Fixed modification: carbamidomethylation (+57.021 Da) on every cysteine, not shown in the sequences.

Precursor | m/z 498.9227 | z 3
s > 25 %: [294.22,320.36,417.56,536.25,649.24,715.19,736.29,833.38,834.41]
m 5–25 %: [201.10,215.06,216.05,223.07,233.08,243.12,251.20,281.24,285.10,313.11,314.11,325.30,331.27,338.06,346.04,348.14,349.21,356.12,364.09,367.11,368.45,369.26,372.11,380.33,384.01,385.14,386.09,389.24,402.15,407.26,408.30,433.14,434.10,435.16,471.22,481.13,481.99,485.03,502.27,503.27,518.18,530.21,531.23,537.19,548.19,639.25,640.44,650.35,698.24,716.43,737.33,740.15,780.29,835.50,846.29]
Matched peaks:
y2 294.22
y3 407.26
y4 536.25
y5 649.24
y5^2 325.30
y6 780.29
b3 372.11
b4^2 243.12
b6 715.19
b7 846.29
y3-18 389.24
b6-17 698.24
b8-18^2 471.22
y4 13C 537.19
y5 13C 650.35
Ranking:
  KQDIDDMIELFK | confident, 99%
Modified residues: none; Molecular formula: C66H107N15O22S; Error: +1.8 ppm; Backbone bonds with an ion: 7 of 11; From protein: AB hydrolase superfamily protein YisY (yisY, O06734); Protein positions: 139-150; Species: Bacillus subtilis; Precursor neutral mass: 1493.746 Da; Order not shown by the fragments: K1-D3, F11-K12

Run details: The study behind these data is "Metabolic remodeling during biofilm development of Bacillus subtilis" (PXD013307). The material is from Bacillus subtilis subsp. subtilis NCIB 3610 = ATCC 6051 = DSM 10. Recorded for this sample: strain: NCIB 3610; material: pellicle biofilm cells; time: 32 h. The protease used was trypsin. Precursors were fragmented using HCD. Fragment masses are of low resolution, good to about 0.5 m/z.